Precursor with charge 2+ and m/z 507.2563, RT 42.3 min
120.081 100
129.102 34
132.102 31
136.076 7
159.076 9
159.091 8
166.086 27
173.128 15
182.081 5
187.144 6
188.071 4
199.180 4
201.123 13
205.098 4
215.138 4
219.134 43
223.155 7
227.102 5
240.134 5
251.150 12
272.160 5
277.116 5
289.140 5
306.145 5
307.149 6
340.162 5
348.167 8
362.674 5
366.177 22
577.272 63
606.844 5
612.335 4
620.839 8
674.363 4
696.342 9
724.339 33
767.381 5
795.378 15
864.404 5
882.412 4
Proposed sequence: HIDPNFASL - 99%
Mods: none
Formula: C46H68N12O14
Theoretical neutral mass: 1012.4978 Da
Error: +0.2 ppm
Explained intensity: 71%
Bond coverage: 6 of 8
Protein match: Peroxisomal multifunctional enzyme type 2 (HSD17B4, P51659)
Position in protein: 515-523
Species: Homo sapiens
Precursor neutral mass: 1012.498 Da
Ion assignments: imm F at 120.08 | b5 at 577.27 | y2 at 219.13 | b6 at 724.34 | y1 at 132.10 | b3 at 366.18 | b7 at 795.38 | y2-H2O at 201.12 | b2 at 251.15 | internal-AS at 159.08 | a6 at 696.34 | b3-H2O at 348.17 | a2 at 223.16 | y3-H2O at 272.16 | b8-H2O at 864.40 | b6++ at 362.67 | a7 at 767.38 | b5++ at 289.14 | internal-FAS at 306.15 | b8 at 882.41

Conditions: Sample source (organism): Homo sapiens. The study asks whether arginines in the RG-rich regions of the human RNA-binding protein PRRC2B are methylated. HA-tagged PRRC2B was immunoprecipitated from transfected HEK 293T cells, digested with chymotrypsin and analysed by LC-MS/MS to map methylated arginines. Conditions of this sample: strain: HEK 293T; extract: chymotrypsin digest. The proteins had been digested by chymotrypsin. Acquired on Q Exactive with HCD.